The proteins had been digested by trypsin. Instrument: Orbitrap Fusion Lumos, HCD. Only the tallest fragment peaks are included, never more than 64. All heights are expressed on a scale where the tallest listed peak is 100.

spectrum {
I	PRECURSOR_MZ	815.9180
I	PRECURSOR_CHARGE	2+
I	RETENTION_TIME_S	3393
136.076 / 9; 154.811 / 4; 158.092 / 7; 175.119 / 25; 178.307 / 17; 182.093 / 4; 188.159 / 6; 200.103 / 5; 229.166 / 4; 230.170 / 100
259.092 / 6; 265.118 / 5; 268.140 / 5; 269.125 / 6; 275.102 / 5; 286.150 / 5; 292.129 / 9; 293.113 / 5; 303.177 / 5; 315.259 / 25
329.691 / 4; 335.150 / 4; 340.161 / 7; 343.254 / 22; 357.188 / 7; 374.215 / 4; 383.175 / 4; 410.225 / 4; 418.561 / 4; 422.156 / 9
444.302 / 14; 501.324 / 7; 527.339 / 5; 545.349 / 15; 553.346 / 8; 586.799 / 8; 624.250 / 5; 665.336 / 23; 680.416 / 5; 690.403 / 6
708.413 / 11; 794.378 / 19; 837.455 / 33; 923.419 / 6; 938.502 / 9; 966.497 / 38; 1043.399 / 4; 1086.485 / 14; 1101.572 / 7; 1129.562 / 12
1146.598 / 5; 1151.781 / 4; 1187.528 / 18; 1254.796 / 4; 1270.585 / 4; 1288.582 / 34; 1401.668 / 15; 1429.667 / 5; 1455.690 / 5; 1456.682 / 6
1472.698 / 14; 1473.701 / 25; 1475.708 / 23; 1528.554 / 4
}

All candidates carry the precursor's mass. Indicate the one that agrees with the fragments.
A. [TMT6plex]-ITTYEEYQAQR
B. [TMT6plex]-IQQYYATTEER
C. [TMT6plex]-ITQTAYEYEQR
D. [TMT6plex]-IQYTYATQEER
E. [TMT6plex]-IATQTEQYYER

[TMT6plex]-ITTYEEYQAQR, listed as A. How many b and y ions match? 16 for A, 3 for B, 6 for C, 3 for D and 3 for E.

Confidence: very strong, 99%
Fragment annotation: {"cleaved tag": 230.170, "b6": 966.497, "y10": 1288.582, "b5": 837.455, "y1": 175.119, "a1": 315.259, "y5": 665.336, "b1": 343.254, "y6": 794.378, "y9": 1187.528, "b3": 545.349, "y8": 1086.485, "b2": 444.302, "b7": 1129.562, "b4": 708.413, "imm. Y": 136.076, "YEE internal": 422.156, "YQ internal": 292.129, "a6": 938.502, "a7": 1101.572, "y1-NH3": 158.092, "y3-NH3": 357.188, "y7": 923.419, "b4-H2O": 690.403, "EE internal": 259.092, "TY internal": 265.118, "b3-H2O": 527.339, "QA internal": 200.103, "a4": 680.416, "YE internal": 293.113, "y2-NH3": 286.150, "YE-H2O internal": 275.102, "y2": 303.177, "y3": 374.215}